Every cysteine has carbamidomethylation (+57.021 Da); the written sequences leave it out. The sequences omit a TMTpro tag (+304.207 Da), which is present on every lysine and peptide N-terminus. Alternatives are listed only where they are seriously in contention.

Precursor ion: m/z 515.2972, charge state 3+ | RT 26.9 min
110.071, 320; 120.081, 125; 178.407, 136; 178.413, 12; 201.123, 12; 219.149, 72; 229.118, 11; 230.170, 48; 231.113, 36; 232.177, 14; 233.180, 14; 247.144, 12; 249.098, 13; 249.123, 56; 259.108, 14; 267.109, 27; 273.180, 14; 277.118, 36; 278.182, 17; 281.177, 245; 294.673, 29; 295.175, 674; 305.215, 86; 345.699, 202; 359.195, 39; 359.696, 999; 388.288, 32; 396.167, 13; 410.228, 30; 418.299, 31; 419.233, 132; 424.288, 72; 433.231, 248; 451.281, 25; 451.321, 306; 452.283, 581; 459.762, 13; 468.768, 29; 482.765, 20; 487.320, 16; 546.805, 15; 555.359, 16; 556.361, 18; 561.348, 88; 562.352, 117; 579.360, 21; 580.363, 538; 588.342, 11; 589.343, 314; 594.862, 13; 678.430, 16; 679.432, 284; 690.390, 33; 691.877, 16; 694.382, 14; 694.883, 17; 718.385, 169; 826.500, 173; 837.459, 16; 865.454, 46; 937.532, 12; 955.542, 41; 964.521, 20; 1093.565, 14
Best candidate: FHEFVEK (firm)
Formula: C61[13C]14H112N12[15N]4O18; Mass error: +0.4 ppm; Matched intensity: 81%; Cleavages seen: 6 of 6; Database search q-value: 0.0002; Organism: Homo sapiens; Order not fixed by the main ion series: none
Annotated peaks: imm(H) (110.071), imm(F) (120.081), internal VE-CO (201.123), internal FV-CO (219.149), internal VE (229.118), internal FV (247.144), internal HE-H2O (249.098), internal EF-CO (249.123), internal EF-H2O (259.108), internal HE (267.109), internal EF (277.118), b2 2+ (295.175), whole tag (305.215), b3 2+ (359.696), a1 (424.288), b4 2+ (433.231), y1 (451.321), b1 (452.283), b5 2+ (482.765), y6 2+ (546.805), a2 (561.348), y2-H2O (562.352), y2 (580.363), b2 (589.343), y3 (679.432), a3 (690.390), b3 (718.385), y4 (826.500), a4 (837.459), b4 (865.454), y5-H2O (937.532), y5 (955.542), b5 (964.521), b6 (1093.565)

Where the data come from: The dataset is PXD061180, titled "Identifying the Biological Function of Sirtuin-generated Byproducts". In terms of species, the sample is from Homo sapiens. Enzyme: trypsin. Run on Orbitrap Fusion Lumos, fragmented with HCD.